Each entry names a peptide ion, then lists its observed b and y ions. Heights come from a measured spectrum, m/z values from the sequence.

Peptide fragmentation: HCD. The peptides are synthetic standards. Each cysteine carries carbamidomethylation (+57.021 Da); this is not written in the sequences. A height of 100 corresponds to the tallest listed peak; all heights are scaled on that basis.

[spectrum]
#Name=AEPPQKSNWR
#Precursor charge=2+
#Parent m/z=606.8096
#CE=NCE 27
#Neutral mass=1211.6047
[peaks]
175.119;1% [y1]
201.087;2% [b2]
298.140;1% [b3]
409.717;1% [y6++]
458.243;3% [y7++]
506.770;100% [y8++]
562.273;2% [y4]
571.291;1% [y9++]
690.368;1% [y5]
818.427;1% [y6]
915.480;4% [y7]
1012.532;4% [y8]

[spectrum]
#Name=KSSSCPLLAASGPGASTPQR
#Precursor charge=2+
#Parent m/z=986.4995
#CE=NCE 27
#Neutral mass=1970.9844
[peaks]
400.230;29% [y3]
550.229;51% [b5]
659.347;18% [y6]
711.889;19% [y15++]
760.366;22% [b7]
813.421;27% [y8]
870.443;50% [y9]
873.450;42% [b8]
944.487;54% [b9]
957.475;53% [y10]
1015.524;19% [b10]
1028.512;77% [y11]
1099.549;100% [y12]
1212.633;30% [y13]
1422.770;92% [y15]
1582.801;20% [y16]

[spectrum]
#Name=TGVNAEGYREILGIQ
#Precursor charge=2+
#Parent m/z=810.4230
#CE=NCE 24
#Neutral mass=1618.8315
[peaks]
147.076;100% [y1]
159.076;4% [b2]
258.145;8% [b3]
260.160;20% [y2]
317.182;31% [y3]
372.188;7% [b4]
430.266;23% [y4]
443.225;7% [b5]
474.730;1% [b9++]
539.252;5% [b10++]
543.350;1% [y5]
572.267;4% [b6]
595.794;6% [b11++]
629.289;1% [b7]
652.336;5% [b12++]
680.846;29% [b13++]
681.854;1% [y12++]
731.388;1% [y13++]
737.388;11% [b14++]
792.352;1% [b8]
828.494;3% [y7]
948.453;1% [b9]
991.557;2% [y8]
1048.579;9% [y9]
1077.496;2% [b10]
1177.621;7% [y10]
1190.580;12% [b11]
1248.658;4% [y11]
1303.664;17% [b12]
1360.686;10% [b13]
1362.701;3% [y12]
1473.770;5% [b14]

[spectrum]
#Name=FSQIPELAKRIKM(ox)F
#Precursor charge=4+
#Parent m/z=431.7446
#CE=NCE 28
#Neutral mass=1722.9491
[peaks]
166.086;4% [y1]
235.108;7% [b2]
313.122;3% [y2]
341.544;3% [y8+++]
363.166;9% [b3]
416.909;29% [y10+++]
419.752;1% [y6++]
441.217;1% [y3]
454.604;2% [y11+++]
455.271;9% [y7++]
476.250;4% [b4]
497.290;1% [y12+++]
511.813;18% [y8++]
520.297;1% [b13+++]
526.301;2% [y13+++]
554.301;1% [y4]
573.303;1% [b5]
576.334;13% [y9++]
624.860;100% [y10++]
681.402;18% [y11++]
702.346;1% [b6]
706.425;1% [b12++]
710.402;1% [y5]
745.432;1% [y12++]
838.497;1% [y6]
909.534;2% [y7]
1022.618;2% [y8]
1151.661;1% [y9]

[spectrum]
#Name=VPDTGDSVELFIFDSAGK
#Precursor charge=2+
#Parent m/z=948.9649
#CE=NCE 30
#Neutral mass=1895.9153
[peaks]
147.113;18% [y1]
197.128;67% [b2]
204.134;34% [y2]
275.171;27% [y3]
312.155;74% [b3]
362.203;67% [y4]
413.203;37% [b4]
477.230;35% [y5]
585.251;45% [b6]
624.299;100% [y6]
737.383;68% [y7]
884.451;86% [y8]
899.431;66% [y17++]
997.535;44% [y9]
1013.479;21% [b10]
1126.578;73% [y10]
1160.547;23% [b11]
1225.646;38% [y11]
1312.678;46% [y12]
1484.727;39% [y14]
1700.801;42% [y16]

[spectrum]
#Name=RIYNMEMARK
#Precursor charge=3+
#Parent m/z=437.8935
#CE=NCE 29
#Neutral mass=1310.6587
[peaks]
147.113;16% [y1]
253.149;8% [y4++]
270.192;10% [b2]
274.153;3% [b4++]
303.214;3% [y2]
317.671;1% [y5++]
374.251;24% [y3]
383.191;5% [y6++]
433.256;23% [b3]
505.292;74% [y4]
547.299;100% [b4]
583.284;4% [b9++]
634.334;50% [y5]
678.339;37% [b5]
765.375;8% [y6]
807.382;14% [b6]
879.418;2% [y7]

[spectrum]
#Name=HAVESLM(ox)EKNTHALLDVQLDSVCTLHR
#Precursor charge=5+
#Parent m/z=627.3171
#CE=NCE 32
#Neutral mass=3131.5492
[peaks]
156.593;3% [y2++]
175.119;23% [y1]
209.103;24% [b2]
263.658;2% [y4++]
308.172;8% [b3]
312.178;18% [y2]
343.674;19% [y5++]
392.687;6% [b7++]
393.208;6% [y6++]
425.262;15% [y3]
436.724;5% [y7++]
437.214;9% [b4]
465.222;22% [b12+++]
488.902;30% [b13+++]
494.237;7% [y8++]
521.255;2% [b9++]
524.246;7% [b5]
526.310;35% [y4]
526.596;18% [b14+++]
550.779;8% [y9++]
564.291;10% [b15+++]
578.277;2% [b10++]
602.633;99% [b16+++]
614.809;9% [y10++]
626.328;14% [y16+++]
628.801;11% [b11++]
635.656;21% [b17+++]
637.330;12% [b6]
664.343;6% [y11++]
678.342;23% [b18+++]
686.340;100% [y5]
697.330;6% [b12++]
721.856;6% [y12++]
732.849;10% [b13++]
754.379;9% [b20+++]
778.398;10% [y13++]
783.737;2% [y20+++]
784.366;5% [b7]
785.409;20% [y6]
789.391;10% [b14++]
834.941;6% [y14++]
845.933;5% [b15++]
872.441;31% [y7]
903.439;25% [b24+++]
903.446;25% [b16++]
938.989;2% [y16++]
952.980;13% [b17++]
987.468;33% [y8]
1017.010;5% [b18++]
1041.503;2% [b9]
1100.552;15% [y9]

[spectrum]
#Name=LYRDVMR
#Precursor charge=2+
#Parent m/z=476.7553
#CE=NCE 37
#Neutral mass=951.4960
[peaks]
175.119;100% [y1]
274.645;4% [b4++]
277.155;4% [b2]
306.159;9% [y2]
338.682;9% [y5++]
405.228;34% [y3]
420.213;13% [y6++]
433.256;2% [b3]
520.255;29% [y4]
548.283;40% [b4]
647.351;19% [b5]
778.392;15% [b6]

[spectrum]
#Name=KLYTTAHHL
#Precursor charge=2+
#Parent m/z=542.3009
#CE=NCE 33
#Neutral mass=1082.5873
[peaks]
242.186;14% [b2]
269.161;64% [y2]
405.250;11% [b3]
406.220;24% [y3]
476.754;15% [b8++]
477.257;17% [y4]
578.305;15% [y5]
678.382;6% [b6]
679.352;39% [y6]
815.441;44% [b7]
842.416;100% [y7]
955.500;44% [y8]

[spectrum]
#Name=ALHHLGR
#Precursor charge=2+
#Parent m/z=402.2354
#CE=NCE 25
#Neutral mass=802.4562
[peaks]
175.119;2% [y1]
185.128;3% [b2]
232.140;5% [y2]
241.645;8% [y4++]
310.175;100% [y5++]
322.187;20% [b3]
345.224;13% [y3]
366.717;10% [y6++]
459.246;3% [b4]
482.283;49% [y4]
572.330;2% [b5]
619.342;19% [y5]
629.352;1% [b6]
732.426;1% [y6]

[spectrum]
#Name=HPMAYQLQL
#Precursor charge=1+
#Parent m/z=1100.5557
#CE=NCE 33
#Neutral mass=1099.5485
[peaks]
235.119;100% [b2]
260.160;13% [y2]
366.159;33% [b3]
437.197;29% [b4]
501.303;7% [y4]
600.260;33% [b5]
728.318;44% [b6]
841.403;40% [b7]
963.497;31% [y8]
969.461;36% [b8]

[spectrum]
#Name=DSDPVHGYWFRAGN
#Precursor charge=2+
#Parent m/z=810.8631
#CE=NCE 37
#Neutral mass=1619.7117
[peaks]
133.061;10% [y1]
190.082;3% [y2]
203.066;9% [b2]
261.119;3% [y3]
318.093;31% [b3]
415.146;42% [b4]
417.220;9% [y4]
457.219;2% [y7++]
514.214;8% [b5]
554.260;66% [y9++]
564.289;15% [y5]
603.794;4% [y10++]
651.273;7% [b6]
652.320;9% [y11++]
680.807;2% [b11++]
708.295;8% [b7]
716.326;2% [b12++]
744.836;2% [b13++]
750.368;28% [y6]
871.358;4% [b8]
913.432;24% [y7]
970.453;100% [y8]
1057.437;2% [b9]
1107.512;39% [y9]
1206.580;7% [y10]
1303.633;4% [y11]